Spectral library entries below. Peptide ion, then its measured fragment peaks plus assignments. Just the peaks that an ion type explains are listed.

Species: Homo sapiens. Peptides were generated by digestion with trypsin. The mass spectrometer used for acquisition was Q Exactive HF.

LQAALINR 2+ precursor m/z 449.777
Ion at 115.087, int. 0.069 <internal AA-CO>
Ion at 143.081, int. 0.077 <internal AA>
Ion at 175.119, int. 0.202 <y1>
Ion at 242.149, int. 0.236 <b2>
Ion at 256.167, int. 0.068 <internal AAL>
Ion at 289.162, int. 0.064 <y2>
Ion at 313.186, int. 0.035 <b3>
Ion at 384.229, int. 0.166 <b4>
Ion at 402.245, int. 0.089 <y3>
Ion at 515.331, int. 0.103 <y4>
Ion at 586.369, int. 0.253 <y5>
Ion at 657.404, int. 1.000 <y6>
Ion at 768.440, int. 0.168 <y7-NH3>
Ion at 785.463, int. 0.087 <y7>
Match probability: 99%

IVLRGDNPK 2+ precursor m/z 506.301
Ion at 129.102, int. 1.000 <y1-H2O>
Ion at 147.112, int. 0.518 <y1>
Ion at 185.165, int. 0.339 <a2>
Ion at 213.160, int. 0.103 <b2>
Ion at 244.166, int. 0.548 <y2>
Ion at 358.211, int. 0.123 <y3>
Ion at 654.392, int. 0.414 <b6>
Ion at 768.440, int. 0.992 <b7>
Ion at 782.410, int. 0.195 <y7-NH3>
Ion at 799.429, int. 0.126 <y7>
Ion at 898.518, int. 0.157 <y8>
Match probability: 99%